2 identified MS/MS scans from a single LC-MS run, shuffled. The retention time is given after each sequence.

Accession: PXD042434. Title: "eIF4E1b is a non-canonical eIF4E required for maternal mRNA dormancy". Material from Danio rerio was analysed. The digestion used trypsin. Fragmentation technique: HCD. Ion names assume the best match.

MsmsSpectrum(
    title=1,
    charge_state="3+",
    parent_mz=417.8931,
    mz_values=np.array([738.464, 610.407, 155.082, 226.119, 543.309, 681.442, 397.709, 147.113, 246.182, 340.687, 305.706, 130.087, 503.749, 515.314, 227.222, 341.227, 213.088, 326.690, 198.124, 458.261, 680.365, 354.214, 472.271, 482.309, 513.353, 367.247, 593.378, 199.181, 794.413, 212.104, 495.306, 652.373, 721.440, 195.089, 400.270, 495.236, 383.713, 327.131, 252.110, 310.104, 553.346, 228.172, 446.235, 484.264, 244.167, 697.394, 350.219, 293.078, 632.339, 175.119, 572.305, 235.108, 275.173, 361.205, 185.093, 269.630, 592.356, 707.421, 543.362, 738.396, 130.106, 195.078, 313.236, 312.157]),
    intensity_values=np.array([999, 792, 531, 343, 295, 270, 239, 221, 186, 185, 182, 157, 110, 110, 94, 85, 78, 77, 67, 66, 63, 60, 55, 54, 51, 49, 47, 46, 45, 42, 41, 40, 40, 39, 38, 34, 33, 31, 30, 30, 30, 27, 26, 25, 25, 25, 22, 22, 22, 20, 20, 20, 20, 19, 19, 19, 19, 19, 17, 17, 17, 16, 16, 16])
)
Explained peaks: y1-NH3 130.087, y1 147.113, y2-H2O 228.172, y2 246.182, internal PDV 312.157, a3 313.236, internal NPD 327.131, b6(2+) 340.687, b3 341.227, y3 361.205, b7(2+) 397.709, b8(2+) 446.235, y4 458.261, b4 472.271, b9-NH3(2+) 495.236, b9(2+) 503.749, a5 515.314, b5 543.309, y5 572.305, a6 652.373, b6 680.365, b7 794.413
Peptide: RAIMAHNPDVK (prob. 99%)
Retention time: 16.2 min

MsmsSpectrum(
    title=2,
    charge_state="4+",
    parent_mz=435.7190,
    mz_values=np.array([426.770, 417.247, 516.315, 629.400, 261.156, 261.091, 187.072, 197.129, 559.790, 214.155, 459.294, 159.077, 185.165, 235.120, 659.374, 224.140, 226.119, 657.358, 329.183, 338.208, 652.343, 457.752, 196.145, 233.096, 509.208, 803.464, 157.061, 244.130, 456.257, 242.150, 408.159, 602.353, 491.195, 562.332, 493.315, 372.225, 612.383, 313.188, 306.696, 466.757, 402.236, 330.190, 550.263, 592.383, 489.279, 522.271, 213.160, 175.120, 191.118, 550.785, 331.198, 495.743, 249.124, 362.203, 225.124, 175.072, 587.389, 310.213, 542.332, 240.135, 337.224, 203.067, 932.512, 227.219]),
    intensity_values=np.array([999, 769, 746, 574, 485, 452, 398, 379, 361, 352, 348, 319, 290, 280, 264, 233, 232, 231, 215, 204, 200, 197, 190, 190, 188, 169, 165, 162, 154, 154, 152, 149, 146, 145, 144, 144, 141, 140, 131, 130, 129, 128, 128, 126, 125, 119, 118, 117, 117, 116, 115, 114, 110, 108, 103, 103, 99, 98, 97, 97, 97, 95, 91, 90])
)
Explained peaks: a2 233.096, b2 261.091, internal KPS 313.188, y7(2+) 402.236, b3 408.159, y8-H2O(2+) 457.752, y4 459.294, y8(2+) 466.757, b4-H2O 491.195, b4 509.208, y9-H2O(2+) 522.271, y10-H2O(2+) 550.785, y10(2+) 559.790, y5 587.389, y7 803.464, y8 932.512
Peptide: MEFTLGEESEKPSKK (prob. 99%)
Retention time: 40.2 min